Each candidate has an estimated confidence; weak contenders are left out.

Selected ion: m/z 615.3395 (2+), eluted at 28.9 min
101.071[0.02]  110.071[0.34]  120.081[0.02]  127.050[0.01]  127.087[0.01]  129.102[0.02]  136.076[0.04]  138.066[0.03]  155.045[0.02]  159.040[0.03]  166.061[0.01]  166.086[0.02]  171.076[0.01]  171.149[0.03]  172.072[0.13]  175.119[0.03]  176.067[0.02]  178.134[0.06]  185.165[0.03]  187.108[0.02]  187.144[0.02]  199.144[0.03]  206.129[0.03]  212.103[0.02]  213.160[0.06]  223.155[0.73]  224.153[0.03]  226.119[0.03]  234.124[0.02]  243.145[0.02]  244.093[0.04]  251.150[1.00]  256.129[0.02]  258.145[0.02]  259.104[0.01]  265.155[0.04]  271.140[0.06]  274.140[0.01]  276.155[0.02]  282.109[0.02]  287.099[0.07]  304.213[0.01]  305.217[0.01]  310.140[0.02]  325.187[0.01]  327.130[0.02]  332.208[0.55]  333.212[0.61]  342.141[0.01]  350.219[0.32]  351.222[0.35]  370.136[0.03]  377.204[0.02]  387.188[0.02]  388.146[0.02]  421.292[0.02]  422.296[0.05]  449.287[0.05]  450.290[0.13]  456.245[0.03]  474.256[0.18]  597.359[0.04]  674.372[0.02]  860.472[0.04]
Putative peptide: GNVVSVSIPTEK
Probability: 85%
Elemental formula: C53H92N14O19
Theoretical neutral mass: 1228.6663 Da
Intensity explained: 10%
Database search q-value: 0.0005
From protein: RRM domain-containing protein (O3P69_019644, A0AAW0SY18)
Residues: 151-162
Protein's organism: Scylla paramamosain
Precursor neutral mass: 1228.664 Da
Residues the ladder does not order: G1-N2, S5-V6, S7-I8, E11-K12
Ions assigned: 276.155 is y2 | 377.204 is y3 | 474.256 is y4 | 674.372 is y6 | 860.472 is y8 | 172.072 is b2 | 271.140 is b3 | 129.102 is y1-18 | 258.145 is y2-18 | 456.245 is y4-18 | 155.045 is b2-17 | 243.145 is a3

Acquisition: The material is from Scylla paramamosain. Peptides were generated by digestion with trypsin. The spectra come from Orbitrap Fusion Lumos, and fragmentation was by HCD.